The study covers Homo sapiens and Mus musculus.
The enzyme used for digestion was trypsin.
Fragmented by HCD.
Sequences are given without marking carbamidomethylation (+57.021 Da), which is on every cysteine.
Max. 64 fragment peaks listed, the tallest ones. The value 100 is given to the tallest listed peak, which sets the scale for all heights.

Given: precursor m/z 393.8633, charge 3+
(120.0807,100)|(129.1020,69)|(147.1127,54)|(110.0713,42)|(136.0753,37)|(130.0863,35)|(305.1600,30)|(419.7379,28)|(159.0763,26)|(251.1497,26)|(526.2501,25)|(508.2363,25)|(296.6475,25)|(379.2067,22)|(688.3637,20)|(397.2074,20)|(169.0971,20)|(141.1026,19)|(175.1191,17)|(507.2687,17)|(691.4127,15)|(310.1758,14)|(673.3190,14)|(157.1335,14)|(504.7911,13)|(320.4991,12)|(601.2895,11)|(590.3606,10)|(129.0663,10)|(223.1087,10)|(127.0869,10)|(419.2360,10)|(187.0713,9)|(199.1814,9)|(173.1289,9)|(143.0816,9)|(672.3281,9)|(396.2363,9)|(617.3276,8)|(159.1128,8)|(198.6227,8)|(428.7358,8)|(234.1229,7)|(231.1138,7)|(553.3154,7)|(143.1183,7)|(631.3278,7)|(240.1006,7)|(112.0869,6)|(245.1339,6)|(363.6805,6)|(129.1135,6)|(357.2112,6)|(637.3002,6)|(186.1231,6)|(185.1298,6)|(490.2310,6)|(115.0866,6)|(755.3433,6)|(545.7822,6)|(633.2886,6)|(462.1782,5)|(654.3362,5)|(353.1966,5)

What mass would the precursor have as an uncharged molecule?
Take the m/z, subtract 1.00728, multiply what remains by 3, and you get 1178.568 Da.

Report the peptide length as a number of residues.
Peptide length = 9 residues.

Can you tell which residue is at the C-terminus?
K, that is, lysine.

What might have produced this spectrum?
LHQQFESYK (confidence 99%)

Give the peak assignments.
m/z 110.0713: imm(H)
m/z 120.0807: imm(F)
m/z 129.1020: y1-H2O
m/z 130.0863: y1-NH3
m/z 136.0753: imm(Y)
m/z 147.1127: y1
m/z 245.1339: b4-H2O^2
m/z 251.1497: b2
m/z 310.1758: y2
m/z 379.2067: b3
m/z 397.2074: y3
m/z 507.2687: b4
m/z 508.2363: y4-H2O
m/z 526.2501: y4
m/z 654.3362: b5
m/z 673.3190: y5

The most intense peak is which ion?
The annotation at m/z 120.0807 is imm(F), which stands for the immonium ion of phenylalanine.

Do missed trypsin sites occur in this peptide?
None.

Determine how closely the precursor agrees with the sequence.
The expected m/z is 393.8646, making the error -3.3 ppm.

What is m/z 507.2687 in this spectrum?
The m/z 507.2687 peak is b4, meaning the first 4 residues (LHQQ), charge 1+.